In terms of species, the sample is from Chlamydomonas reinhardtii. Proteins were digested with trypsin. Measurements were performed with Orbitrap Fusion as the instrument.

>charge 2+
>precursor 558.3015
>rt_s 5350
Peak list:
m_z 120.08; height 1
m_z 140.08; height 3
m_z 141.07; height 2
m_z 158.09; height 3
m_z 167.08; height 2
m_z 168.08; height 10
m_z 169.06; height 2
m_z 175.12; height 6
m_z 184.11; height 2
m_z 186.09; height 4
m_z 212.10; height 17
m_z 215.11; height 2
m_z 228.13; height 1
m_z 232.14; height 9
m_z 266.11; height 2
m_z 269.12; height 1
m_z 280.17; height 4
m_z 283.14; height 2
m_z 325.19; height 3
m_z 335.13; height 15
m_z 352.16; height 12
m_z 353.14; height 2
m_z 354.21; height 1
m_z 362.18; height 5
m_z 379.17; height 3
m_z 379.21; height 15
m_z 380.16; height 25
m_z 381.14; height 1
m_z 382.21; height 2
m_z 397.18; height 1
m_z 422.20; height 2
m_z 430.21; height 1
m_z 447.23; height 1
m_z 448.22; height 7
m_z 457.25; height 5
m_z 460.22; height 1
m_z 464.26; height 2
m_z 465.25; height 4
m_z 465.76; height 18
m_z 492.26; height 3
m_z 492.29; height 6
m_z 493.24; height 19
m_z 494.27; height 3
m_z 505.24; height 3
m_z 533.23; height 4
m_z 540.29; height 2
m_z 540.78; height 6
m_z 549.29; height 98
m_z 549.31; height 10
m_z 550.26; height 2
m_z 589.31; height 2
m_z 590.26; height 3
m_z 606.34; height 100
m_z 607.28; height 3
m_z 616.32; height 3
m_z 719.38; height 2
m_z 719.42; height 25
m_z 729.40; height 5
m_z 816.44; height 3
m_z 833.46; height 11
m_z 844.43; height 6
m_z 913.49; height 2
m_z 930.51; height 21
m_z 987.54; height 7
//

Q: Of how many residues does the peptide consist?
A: The peptide has 11 residues.

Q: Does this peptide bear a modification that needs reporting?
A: Negative.

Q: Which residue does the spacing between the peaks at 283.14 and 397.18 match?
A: The gap comes to 114.04. The residue that fits is asparagine (N), residue mass 114.04.

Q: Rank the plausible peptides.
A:
#1 QGPNLGGLFGR: 99%

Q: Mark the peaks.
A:
175.12  y_1 +R
232.14  y_2 +G
379.21  y_3 +F
492.29  y_4 +L
549.31  y_5 +G
606.34  y_6 +G
719.42  y_7 +L
833.46  y_8 +N
930.51  y_9 +P
465.76  y_9²⁺
987.54  y_10 +G
494.27  y_10²⁺
186.09  b_2 +QG
283.14  b_3 +P
397.18  b_4 +N
215.11  y_2-NH3
362.18  y_3-NH3
589.31  y_6-NH3
816.44  y_8-NH3
913.49  y_9-NH3
457.25  y_9-NH3²⁺
168.08  b_2-H2O
169.06  b_2-NH3
266.11  b_3-NH3
379.17  b_4-H2O
380.16  b_4-NH3
492.26  b_5-H2O
493.24  b_5-NH3
550.26  b_6-NH3
607.28  b_7-NH3
719.38  b_8-H2O
158.09  a_2
549.29  p-H2O²⁺
184.11  internal-PN-CO
212.10  internal-PN
228.13  internal-NL
269.12  internal-GPN
325.19  internal-PNL
382.21  internal-GPNL
120.08  imm(F)

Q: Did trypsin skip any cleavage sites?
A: No missed sites.

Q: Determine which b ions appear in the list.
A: b2, b3 and b4.

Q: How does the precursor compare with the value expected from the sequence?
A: The m/z should be 558.3014 in theory, so the error is +0.1 ppm.